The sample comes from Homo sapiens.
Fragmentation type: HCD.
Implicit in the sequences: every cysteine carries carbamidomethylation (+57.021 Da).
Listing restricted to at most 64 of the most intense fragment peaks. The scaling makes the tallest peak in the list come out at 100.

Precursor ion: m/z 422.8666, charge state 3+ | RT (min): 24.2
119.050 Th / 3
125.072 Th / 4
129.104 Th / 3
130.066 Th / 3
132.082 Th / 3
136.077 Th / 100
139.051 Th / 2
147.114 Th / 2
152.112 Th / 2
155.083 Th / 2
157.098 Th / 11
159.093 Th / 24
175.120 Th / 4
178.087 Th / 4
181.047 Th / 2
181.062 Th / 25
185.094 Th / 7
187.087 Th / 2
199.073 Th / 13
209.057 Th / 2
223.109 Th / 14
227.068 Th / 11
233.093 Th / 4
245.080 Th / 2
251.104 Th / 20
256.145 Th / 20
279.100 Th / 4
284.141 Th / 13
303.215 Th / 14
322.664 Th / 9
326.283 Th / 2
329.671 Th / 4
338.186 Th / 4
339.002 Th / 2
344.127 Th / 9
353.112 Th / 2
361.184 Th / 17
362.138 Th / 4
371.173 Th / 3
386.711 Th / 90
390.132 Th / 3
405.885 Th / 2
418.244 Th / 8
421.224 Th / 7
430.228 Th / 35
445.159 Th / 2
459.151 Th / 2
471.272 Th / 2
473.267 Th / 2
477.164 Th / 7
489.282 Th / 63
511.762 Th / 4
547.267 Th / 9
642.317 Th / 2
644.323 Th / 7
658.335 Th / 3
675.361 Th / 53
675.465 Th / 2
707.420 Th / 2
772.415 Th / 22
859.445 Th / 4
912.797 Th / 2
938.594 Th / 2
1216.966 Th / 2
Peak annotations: 136.077 = immonium Y | 386.711 = y6^2 | 489.282 = y4 | 675.361 = y5 | 430.228 = y7^2 | 159.093 = immonium W | 772.415 = y6 | 251.104 = int. YS | 256.145 = int. PW-CO | 223.109 = int. YS-CO | 303.215 = y2 | 284.141 = int. PW | 227.068 = b2-H2O | 157.098 = int. SP-CO | 418.244 = y3 | 185.094 = int. SP | 421.224 = y7-H2O^2 | 477.164 = b4-H2O | 338.186 = y5^2 | 279.100 = int. DY | 329.671 = y5-NH3^2 | 233.093 = int. YS-H2O | 511.762 = y8^2 | 859.445 = y7 | 658.335 = y5-NH3 | 129.104 = y1-H2O | 371.173 = int. SPW | 390.132 = b3-H2O | 471.272 = y4-H2O | 147.114 = y1 | 152.112 = y2^2 | 245.080 = b2
Best candidate: EDYSPWADRK - 0.99
Modifications: none | Formula: C56H79N15O19 | Mass error: +8.1 ppm | Intensity explained: 79% | Organism: Homo sapiens | Neutral mass: 1265.578 Da